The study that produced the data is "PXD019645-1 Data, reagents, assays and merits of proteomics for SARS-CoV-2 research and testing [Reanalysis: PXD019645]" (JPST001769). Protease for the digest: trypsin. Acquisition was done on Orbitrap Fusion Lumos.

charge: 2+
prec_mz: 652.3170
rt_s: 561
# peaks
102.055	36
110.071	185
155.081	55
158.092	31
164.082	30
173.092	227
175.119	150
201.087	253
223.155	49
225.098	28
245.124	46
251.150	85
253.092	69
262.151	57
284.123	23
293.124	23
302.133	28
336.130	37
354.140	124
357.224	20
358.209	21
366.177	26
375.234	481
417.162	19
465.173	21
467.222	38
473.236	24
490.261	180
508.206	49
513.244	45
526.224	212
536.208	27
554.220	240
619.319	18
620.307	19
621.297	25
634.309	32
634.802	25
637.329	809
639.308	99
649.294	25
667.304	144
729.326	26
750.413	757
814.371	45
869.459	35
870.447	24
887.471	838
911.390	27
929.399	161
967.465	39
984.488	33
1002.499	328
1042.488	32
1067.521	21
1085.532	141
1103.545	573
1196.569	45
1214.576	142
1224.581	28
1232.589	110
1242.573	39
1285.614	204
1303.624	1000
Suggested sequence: AETDHLFDLSR
ID confidence: 99%
Modifications: none; Calculated monoisotopic mass: 1302.6204 Da; Mass error: -0.8 ppm; Explained intensity: 92%; Backbone bonds with an ion: 10 of 10; Order not fixed by the main ion series: none
Assigned peaks: immonium E (102.055), immonium H (110.071), y1-NH3 (158.092), a2 (173.092), y1 (175.119), b2 (201.087), internal-HL-CO (223.155), internal-DH-CO (225.098), y2-NH3 (245.124), internal-HL (251.150), internal-DH (253.092), y2 (262.151), b3-H2O (284.123), b3 (302.133), internal-TDH-H2O (336.130), internal-TDH (354.140), y3-H2O (357.224), y3-NH3 (358.209), internal-DHL (366.177), y3 (375.234), b4 (417.162), internal-TDHL (467.222), y4-NH3 (473.236), y4 (490.261), internal-DHLF (513.244), a5 (526.224), b5-H2O (536.208), b5 (554.220), y5-H2O (619.319), y5-NH3 (620.307), y5 (637.329), a6 (639.308), b6-H2O (649.294), b6 (667.304), y6 (750.413), b7 (814.371), y7-H2O (869.459), y7-NH3 (870.447), y7 (887.471), b8-H2O (911.390), b8 (929.399), y8-H2O (984.488), y8 (1002.499), b9 (1042.488), y9-H2O (1085.532), y9 (1103.545), y10-H2O (1214.576), y10 (1232.589), precursor (1303.624)